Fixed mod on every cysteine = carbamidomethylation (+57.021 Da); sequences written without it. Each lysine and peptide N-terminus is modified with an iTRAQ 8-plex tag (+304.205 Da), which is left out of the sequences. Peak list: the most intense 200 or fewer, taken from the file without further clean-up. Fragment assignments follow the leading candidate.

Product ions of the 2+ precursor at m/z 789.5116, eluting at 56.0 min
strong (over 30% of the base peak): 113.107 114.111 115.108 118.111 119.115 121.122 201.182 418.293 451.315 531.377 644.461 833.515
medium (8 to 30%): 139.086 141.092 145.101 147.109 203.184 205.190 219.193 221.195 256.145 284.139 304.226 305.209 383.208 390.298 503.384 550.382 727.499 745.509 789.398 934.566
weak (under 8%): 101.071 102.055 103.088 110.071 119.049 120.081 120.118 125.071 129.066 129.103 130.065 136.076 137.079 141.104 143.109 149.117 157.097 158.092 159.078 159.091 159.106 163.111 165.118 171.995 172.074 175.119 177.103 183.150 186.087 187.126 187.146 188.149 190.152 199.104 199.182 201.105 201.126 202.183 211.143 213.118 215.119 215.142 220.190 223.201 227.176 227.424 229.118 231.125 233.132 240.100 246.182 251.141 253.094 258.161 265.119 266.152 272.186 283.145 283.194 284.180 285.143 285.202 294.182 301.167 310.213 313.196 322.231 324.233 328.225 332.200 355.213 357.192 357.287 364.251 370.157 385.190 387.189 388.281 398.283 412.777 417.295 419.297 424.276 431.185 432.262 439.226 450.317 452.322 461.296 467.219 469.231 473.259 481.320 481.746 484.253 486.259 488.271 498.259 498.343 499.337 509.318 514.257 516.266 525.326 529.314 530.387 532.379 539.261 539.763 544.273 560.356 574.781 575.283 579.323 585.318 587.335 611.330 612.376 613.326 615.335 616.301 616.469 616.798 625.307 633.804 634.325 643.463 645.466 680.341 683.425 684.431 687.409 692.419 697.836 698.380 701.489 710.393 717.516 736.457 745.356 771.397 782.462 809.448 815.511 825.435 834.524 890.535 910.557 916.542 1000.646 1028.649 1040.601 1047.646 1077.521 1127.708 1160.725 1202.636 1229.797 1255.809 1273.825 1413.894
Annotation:
b1 418.293
tag reporter 119.115
tag reporter 114.111
tag reporter 113.107
tag reporter 118.111
tag reporter 121.122
tag reporter 115.108
b2 531.377
y1 451.315
y4 833.515
b3 644.461
whole tag 305.209
b4-H2O 727.499
internal PW 284.139
b4 745.509
y2 550.382
a1 390.298
a2 503.384
internal PWV 383.208
y5 934.566
internal PW-CO 256.145
a3 616.469
y3 736.457
y7 1160.725
immonium W 159.091
y6 1047.646
a6 1000.646
b6 1028.649
internal LL 227.176
b1 isotope 419.297
a4 717.516
b2 isotope 532.379
b7 1127.708
internal TPWV 484.253
y4 isotope 834.524
tag reporter 120.118
y1 isotope 452.322
y5-H2O 916.542
b3 isotope 645.466
internal PW isotope 285.143
Best match: LLLTPWVK
Assignment confidence: confident, 99%
Theoretical neutral mass: 1577.0166 Da | Share of listed intensity explained: 67% | Bond coverage: 7 of 7 | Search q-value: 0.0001 | Protein match: Eukaryotic translation initiation factor 3 subunit A (EIF3A, A0A452EWF9) | Residues: 144-151 | Measured neutral mass: 1577.009 Da | Residues the ladder does not order: none

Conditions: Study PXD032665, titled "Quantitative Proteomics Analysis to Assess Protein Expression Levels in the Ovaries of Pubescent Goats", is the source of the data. Biological source: Capra hircus. Experimental condition: strain: Anhui white goat; material: ovary; itraq mix: prepubertal and pubertal ovaries. Proteins were proteolysed with trypsin. Instrument used: Q Exactive HF.